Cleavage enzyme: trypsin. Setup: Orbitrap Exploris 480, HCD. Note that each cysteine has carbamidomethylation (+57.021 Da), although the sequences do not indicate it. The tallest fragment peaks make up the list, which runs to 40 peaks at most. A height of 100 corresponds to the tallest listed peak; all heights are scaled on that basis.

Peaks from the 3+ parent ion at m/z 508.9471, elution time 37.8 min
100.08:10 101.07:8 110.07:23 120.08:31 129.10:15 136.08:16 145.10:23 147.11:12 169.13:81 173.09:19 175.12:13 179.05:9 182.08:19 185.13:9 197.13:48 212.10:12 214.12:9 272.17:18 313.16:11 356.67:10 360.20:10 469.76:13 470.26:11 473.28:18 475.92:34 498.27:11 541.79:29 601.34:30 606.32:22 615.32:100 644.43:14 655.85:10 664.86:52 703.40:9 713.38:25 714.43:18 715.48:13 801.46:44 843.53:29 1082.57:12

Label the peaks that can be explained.
y11^2 615.32; a2 169.13; y12^2 664.86; b2 197.13; y7 801.46; y13^3 475.92; immonium F 120.08; y5 601.34; y10^2 541.79; y13^2 713.38; immonium H 110.07; y11-18^2 606.32; y4 473.28; y1 175.12; y8^2 469.76; y10 1082.57; y9^2 498.27; y12-18^2 655.85; y3 360.20; immonium Q 101.07

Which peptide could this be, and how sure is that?
VPVFSGHSLQINAR
Match confidence: confident, 99%